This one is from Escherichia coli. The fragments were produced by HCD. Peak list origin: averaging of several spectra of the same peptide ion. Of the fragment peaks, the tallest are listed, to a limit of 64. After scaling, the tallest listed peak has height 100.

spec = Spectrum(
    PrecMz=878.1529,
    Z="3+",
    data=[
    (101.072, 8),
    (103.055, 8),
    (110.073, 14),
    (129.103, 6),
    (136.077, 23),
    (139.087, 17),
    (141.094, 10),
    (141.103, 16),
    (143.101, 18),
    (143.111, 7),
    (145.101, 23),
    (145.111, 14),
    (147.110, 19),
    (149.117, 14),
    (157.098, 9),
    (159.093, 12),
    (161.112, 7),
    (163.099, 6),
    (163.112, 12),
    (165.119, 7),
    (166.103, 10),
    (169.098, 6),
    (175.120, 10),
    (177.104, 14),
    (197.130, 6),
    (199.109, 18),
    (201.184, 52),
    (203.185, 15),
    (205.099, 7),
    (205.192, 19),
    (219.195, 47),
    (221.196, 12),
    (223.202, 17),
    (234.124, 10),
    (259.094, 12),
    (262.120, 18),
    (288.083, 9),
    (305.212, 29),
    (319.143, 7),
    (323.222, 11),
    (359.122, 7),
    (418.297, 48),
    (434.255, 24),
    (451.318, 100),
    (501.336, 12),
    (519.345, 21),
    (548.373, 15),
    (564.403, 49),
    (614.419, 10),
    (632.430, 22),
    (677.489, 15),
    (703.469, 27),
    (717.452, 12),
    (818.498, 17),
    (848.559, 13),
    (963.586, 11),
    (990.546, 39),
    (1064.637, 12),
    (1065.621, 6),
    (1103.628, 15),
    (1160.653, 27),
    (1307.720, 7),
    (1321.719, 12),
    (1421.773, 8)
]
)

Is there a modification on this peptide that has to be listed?
Yes. Modification list: an iTRAQ 8-plex tag on the N-terminus, deamidation on N5 and an iTRAQ 8-plex tag on K19.

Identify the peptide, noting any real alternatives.
(itraq8)-ITIAN(deam)GDIGFNFTDGNLIK(itraq8) (99%)

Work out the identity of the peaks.
y1 = 451.318 | y2 = 564.403 | b1 = 418.297 | b7 = 990.546 | cleaved tag = 305.212 | b4 = 703.469 | b9 = 1160.653 | b3 = 632.430 | b2 = 519.345 | internal FN = 262.120 | b5 = 818.498 | b8 = 1103.628 | y3 = 677.489 | internal GF-CO = 177.104 | y5 = 848.559 | y7 = 1064.637 | b2-H2O = 501.336 | y6 = 963.586 | internal FN-CO = 234.124 | b3-H2O = 614.419 | internal N(deam)GD = 288.083 | b11 = 1421.773 | internal GFN = 319.143 | internal GF = 205.099 | b10 = 1307.720 | internal AN(deam)GD = 359.122

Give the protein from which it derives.
Uncharacterized protein YaiL (yaiL, P51024), residues 82 to 100.